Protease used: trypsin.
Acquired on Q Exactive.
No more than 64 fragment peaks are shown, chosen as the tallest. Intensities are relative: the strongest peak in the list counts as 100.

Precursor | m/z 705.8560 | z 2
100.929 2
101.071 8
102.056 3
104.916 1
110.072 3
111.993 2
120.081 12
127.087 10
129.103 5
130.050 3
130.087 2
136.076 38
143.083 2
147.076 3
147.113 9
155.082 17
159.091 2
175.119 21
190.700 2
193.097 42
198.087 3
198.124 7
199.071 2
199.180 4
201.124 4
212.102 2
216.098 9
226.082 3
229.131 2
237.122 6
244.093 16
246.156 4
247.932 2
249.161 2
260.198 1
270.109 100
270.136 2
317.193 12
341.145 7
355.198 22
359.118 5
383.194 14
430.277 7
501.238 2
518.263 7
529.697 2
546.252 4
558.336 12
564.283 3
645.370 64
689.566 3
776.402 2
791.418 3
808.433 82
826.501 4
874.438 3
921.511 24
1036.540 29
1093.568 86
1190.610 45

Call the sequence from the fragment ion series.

The neutral mass calculated from the precursor m/z 705.8560 and charge 2+ is 1409.697 Da.

Reading from the C-terminal end, the y series starts at water plus a proton (19.018):
y1 175.119: +156.101 = R
y2 246.156: +71.037 = A
y3 317.193: +71.037 = A
y4 430.277: +113.084 = L/I
y5 558.336: +128.059 = Q
y6 645.370: +87.034 = S
y7 808.433: +163.063 = Y
y8 921.511: +113.078 = L/I
y9 1036.540: +115.029 = D
y10 1093.568: +57.028 = G
y11 1190.610: +97.042 = P
Remaining mass between the last y ion and MH+: 220.09 = possibly G + Y

Putting the steps together: [220.09]PGDLYSQLAAR. This is not a full sequence. Leu and Ile weigh the same, so both are written L.

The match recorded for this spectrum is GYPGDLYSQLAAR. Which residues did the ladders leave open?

GY weighs 220.085, for the gap of 220.09.
Calculated mass 1409.694 Da; observed 1409.697 Da.

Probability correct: 0.99
Annotated peaks: imm. Q 101.07 | int PG-CO 127.09 | imm. Y 136.08 | int AA 143.08 | int PG 155.08 | y1 175.12 | a2 193.10 | int SQ-H2O 198.09 | int SQ 216.10 | y2-NH3 229.13 | y2 246.16 | int PGD 270.11 | y3 317.19 | int PGDL 383.19 | y4 430.28 | int PGDLY 546.25 | y5 558.34 | y6 645.37 | y7 808.43 | y8 921.51 | y9 1036.54 | y10 1093.57 | y11 1190.61